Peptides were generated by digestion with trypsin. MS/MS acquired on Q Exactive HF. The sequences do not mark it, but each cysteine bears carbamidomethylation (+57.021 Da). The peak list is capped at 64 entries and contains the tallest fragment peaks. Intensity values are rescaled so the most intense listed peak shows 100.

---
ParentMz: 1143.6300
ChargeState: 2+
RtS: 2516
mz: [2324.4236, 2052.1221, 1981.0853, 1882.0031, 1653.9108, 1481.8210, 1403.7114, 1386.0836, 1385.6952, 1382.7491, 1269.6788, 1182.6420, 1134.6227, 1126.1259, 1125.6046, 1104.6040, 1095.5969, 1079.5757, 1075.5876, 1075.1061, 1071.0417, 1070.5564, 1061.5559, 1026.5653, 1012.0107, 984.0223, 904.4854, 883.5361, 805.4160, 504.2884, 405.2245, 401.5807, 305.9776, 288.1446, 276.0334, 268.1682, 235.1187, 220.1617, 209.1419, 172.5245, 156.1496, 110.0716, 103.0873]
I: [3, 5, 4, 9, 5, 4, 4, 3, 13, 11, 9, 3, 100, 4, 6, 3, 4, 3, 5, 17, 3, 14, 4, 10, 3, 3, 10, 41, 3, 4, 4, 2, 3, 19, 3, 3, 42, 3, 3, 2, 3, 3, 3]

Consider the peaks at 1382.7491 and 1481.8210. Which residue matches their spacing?
Observed difference: 99.0719. Matching residue: valine (V). Residue mass: 99.0684.

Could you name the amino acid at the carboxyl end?
Lysine, written K.

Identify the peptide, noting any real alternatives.
HPAVVETAVISSPDPVRGEVVK, almost certain, 99%

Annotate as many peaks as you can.
110.0716 = immonium H, 235.1187 = b2, 288.1446 = b3-H2O, 405.2245 = b4, 504.2884 = b5, 805.4160 = b8, 883.5361 = y8, 904.4854 = b9, 1026.5653 = y20++, 1061.5559 = b21-H2O++, 1070.5564 = b21++, 1075.1061 = y21++, 1095.5969 = y10, 1104.6040 = b11, 1134.6227 = parent-H2O++, 1182.6420 = y11, 1269.6788 = y12, 1382.7491 = y13, 1385.6952 = b14-H2O, 1403.7114 = b14, 1481.8210 = y14, 1653.9108 = y16, 1882.0031 = y18, 1981.0853 = y19, 2052.1221 = y20

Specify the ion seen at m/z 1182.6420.
m/z 1182.6420 = y11; the last 11 residues (SPDPVRGEVVK), charge 1+.

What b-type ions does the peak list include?
b2, b4, b5, b8, b9, b11, b14 and b21.

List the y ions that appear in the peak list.
y8, y10, y11, y12, y13, y14, y16, y18, y19, y20 and y21.

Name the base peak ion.
That peak, m/z 1134.6227, is parent-H2O++: the whole peptide after loss of water.